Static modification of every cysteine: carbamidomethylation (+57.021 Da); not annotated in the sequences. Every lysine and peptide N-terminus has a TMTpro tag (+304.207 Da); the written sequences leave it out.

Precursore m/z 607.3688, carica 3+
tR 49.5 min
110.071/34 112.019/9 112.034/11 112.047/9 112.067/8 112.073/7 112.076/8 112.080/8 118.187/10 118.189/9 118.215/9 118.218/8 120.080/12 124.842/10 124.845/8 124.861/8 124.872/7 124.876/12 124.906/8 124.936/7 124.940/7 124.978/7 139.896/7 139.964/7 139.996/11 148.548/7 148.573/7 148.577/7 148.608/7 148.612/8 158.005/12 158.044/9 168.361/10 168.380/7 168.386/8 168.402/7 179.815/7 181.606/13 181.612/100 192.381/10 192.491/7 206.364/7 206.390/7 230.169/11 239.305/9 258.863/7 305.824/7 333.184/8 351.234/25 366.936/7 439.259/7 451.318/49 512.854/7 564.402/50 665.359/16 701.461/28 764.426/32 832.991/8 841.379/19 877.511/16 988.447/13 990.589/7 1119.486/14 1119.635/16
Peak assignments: 564.402 y2, 451.318 y1, 110.071 immonium H, 764.426 b4, 701.461 y3, 351.234 y3(2+), 665.359 b3, 877.511 b5, 1119.635 b7, 990.589 b6
Top candidate: CSIVLLEHLK
Posterior probability: 0.99
Modified residues: only the fixed ones
Chemical formula: C70[13C]14H144N16[15N]4O21S
Monoisotopic mass: 1819.0887 Da
Precursor error: -2.3 ppm
Share of listed intensity explained: 33%
Backbone bonds with an ion: 7 of 9
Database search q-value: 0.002
Taxon: Homo sapiens
Measured neutral mass: 1819.085 Da
Cleavage: one end was not made by the enzyme

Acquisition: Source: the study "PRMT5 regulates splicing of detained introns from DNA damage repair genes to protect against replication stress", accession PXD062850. Sample from Homo sapiens. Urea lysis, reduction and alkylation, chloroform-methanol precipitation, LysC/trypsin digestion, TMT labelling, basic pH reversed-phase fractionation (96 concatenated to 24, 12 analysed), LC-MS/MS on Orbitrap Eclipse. Recorded for this sample: material: Merkel cell carcinoma cells. Enzyme used for proteolysis: trypsin. The peptide ions were fragmented by HCD; the mass spectrometer was Orbitrap Eclipse.